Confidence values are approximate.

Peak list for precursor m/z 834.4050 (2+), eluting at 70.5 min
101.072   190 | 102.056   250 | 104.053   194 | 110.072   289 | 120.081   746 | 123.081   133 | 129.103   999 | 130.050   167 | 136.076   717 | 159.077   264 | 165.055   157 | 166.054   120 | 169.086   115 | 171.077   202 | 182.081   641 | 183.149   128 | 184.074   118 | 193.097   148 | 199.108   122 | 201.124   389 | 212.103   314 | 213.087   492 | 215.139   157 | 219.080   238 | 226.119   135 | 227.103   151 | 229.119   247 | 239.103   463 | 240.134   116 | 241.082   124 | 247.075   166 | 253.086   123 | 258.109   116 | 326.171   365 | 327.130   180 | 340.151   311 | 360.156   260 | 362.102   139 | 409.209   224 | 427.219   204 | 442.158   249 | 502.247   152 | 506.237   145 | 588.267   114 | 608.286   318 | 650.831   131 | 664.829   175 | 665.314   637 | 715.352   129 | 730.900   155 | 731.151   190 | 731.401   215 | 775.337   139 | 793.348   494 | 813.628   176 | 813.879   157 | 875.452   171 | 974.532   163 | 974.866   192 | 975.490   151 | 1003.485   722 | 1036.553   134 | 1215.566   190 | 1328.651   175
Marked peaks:
mz,ion
110.072,Imm-H
136.076,Imm-Y
159.077,TG internal
182.081,y1
201.124,DI-CO internal
212.103,b2
213.087,PD internal
215.139,IT internal
229.119,DI internal
239.103,y2
326.171,IPD internal
327.130,b3
340.151,y3
427.219,PDLT internal
442.158,b4
502.247,b9^2
608.286,b11^2
664.829,b12^2
665.314,y6
715.352,b13^2
775.337,b7-H2O
793.348,b7
875.452,y8
975.490,a9
1003.485,b9
1215.566,b11
1328.651,b12
Best match: PNDDITHPIPDLTGY
Certainty: almost certain
Chemical formula: C74H110N18O26 | Theoretical neutral mass: 1666.7839 Da | Backbone bonds with an ion: 9 of 14 | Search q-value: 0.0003 | Protein: V-type proton ATPase subunit B, brain isoform (Atp6v1b2, P62814) | Residues whose order the peaks leave open: P1-N2, I5-H7, P8-I9, P10-D11

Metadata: Species of origin: Mus musculus. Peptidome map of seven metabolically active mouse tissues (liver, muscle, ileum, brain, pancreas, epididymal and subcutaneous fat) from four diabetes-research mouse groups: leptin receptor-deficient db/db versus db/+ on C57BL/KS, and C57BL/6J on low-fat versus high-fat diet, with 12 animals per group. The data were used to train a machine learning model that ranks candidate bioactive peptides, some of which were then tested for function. The sample: material: brain; strain: C57BL/KS; genotype: Lepr db/+; health: lean control; time: age 15 weeks. Digestion protocol: none (no protease). Method used for fragmentation: HCD.